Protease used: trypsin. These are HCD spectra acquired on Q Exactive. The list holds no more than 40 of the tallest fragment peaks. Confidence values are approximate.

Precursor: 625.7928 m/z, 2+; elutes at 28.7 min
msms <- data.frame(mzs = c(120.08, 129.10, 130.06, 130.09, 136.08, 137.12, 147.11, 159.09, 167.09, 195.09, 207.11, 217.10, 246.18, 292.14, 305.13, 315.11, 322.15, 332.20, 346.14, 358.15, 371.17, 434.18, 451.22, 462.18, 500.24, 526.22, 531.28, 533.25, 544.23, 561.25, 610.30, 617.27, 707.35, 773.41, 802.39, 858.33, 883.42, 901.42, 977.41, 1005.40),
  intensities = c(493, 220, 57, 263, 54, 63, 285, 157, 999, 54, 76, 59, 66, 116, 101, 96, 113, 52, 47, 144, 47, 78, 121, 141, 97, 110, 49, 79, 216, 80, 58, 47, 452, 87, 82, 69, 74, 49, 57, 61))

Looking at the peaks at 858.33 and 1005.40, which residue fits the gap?
Gap 147.07: phenylalanine (F), residue mass 147.07.

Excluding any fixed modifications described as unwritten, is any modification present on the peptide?
Yes. To report: carbamidomethylation on H3 and carbamidomethylation on C6.

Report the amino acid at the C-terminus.
Lysine, written K.

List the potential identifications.
WYH(cam)PGC(cam)FVK
Match confidence: 90%

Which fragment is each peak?
147.11 y1, 246.18 y2, 610.30 y5, 707.35 y6, 901.42 y7, 451.22 y7(2+), 544.23 b3, 858.33 b6, 1005.40 b7, 129.10 y1-H2O, 130.09 y1-NH3, 526.22 b3-H2O, 322.15 a2, 977.41 a7, 617.27 p-NH3(2+), 292.14 int(H(cam)P), 315.11 int(PGC(cam)), 358.15 int(YH(cam)), 462.18 int(PGC(cam)F), 561.25 int(PGC(cam)FV), 120.08 imm F, 136.08 imm Y, 159.09 imm W